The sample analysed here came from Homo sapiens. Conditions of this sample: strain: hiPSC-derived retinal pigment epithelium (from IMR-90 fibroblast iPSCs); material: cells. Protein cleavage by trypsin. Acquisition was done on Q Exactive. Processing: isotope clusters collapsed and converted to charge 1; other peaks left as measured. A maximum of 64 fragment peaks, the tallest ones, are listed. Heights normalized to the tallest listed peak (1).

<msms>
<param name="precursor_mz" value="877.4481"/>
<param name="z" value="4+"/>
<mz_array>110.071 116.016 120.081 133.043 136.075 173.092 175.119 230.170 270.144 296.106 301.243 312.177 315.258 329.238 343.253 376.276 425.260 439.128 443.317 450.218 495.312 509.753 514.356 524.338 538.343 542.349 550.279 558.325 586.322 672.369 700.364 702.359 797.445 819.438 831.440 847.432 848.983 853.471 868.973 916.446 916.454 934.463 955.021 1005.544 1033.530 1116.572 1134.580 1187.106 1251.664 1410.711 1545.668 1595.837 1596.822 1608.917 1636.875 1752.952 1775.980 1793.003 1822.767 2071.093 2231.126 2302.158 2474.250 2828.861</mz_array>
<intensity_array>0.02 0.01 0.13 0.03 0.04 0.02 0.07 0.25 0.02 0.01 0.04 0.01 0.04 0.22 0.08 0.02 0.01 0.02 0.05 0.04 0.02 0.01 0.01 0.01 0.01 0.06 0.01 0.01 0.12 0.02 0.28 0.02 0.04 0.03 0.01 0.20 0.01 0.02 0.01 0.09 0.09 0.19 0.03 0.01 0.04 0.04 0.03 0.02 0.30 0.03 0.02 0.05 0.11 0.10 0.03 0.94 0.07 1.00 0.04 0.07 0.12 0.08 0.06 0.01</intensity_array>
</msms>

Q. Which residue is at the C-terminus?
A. R = arginine.

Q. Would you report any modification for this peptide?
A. Modified: yes (a TMT 6/10/11-plex tag on the N-terminus, carbamidomethylation on C3, carbamidomethylation on C11 and a TMT 6/10/11-plex tag on K16).

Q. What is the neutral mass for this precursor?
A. 3505.763 Da, the result of (m/z minus 1.00728) times 4.

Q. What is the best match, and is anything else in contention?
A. [TMT6plex]-VPC[Carbamidomethyl]NFSVTAAC[Carbamidomethyl]YDPSK[TMT6plex]PQTQMQLIHR, high

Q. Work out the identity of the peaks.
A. 110.071 is immonium H | 120.081 is immonium F | 133.043 is immonium C(cam) | 136.075 is immonium Y | 173.092 is internal-TA | 175.119 is y(1) | 230.170 is intact tag | 301.243 is a(1) | 312.177 is y(2) | 329.238 is b(1) | 425.260 is y(3) | 439.128 is internal-C[Carbamidomethyl]YD | 524.338 is internal-PSK[TMT6plex]-H2O | 538.343 is y(4) | 542.349 is internal-PSK[TMT6plex] | 558.325 is a(3) | 586.322 is b(3) | 672.369 is a(4) | 700.364 is b(4) | 797.445 is y(6) | 819.438 is a(5) | 847.432 is b(5) | 916.454 is b(6)-H2O | 934.463 is b(6) | 1005.544 is a(7) | 1033.530 is b(7) | 1116.572 is b(8)-H2O | 1134.580 is b(8) | 1187.106 is y(18)²⁺ | 1251.664 is y(10) | 1608.917 is y(11) | 1775.980 is y(13)-NH3 | 1793.003 is y(13) | 2071.093 is y(15) | 2231.126 is y(16) | 2302.158 is y(17) | 2474.250 is y(19)

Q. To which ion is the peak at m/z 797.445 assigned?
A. m/z 797.445, ion y(6), the last 6 residues (MQLIHR), charge 1+.

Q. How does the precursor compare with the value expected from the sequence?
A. The theoretical m/z is 877.4491, which gives an error of -1.2 ppm.

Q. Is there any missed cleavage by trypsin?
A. No site was missed.

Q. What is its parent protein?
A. Lariat debranching enzyme (DBR1, Q9UK59), residues 337 to 362.